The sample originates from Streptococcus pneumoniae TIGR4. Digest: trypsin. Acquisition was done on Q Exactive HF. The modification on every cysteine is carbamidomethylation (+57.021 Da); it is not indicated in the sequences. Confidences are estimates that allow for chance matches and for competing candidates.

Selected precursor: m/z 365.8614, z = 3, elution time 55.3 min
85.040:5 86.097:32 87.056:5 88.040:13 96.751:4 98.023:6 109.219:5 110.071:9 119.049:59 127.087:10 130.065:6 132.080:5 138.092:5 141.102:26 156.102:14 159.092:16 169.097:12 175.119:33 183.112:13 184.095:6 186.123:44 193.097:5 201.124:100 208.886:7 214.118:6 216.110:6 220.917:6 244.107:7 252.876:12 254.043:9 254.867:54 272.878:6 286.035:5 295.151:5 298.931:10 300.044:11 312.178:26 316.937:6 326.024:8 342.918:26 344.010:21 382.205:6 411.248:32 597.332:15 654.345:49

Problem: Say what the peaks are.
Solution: 175.119 (y1 +R) | 312.178 (y2 +H) | 411.248 (y3 +V) | 597.332 (y4 +W) | 654.345 (y5 +G) | 295.151 (y2-NH3) | 88.040 (a1) | 201.124 (a2) | 186.123 (int. NV-CO) | 214.118 (int. NV) | 244.107 (int. GW) | 86.097 (imm(L/I)) | 87.056 (imm(N)) | 110.071 (imm(H)) | 159.092 (imm(W))

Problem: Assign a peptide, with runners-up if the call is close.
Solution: DLNVGWVHR, 0.99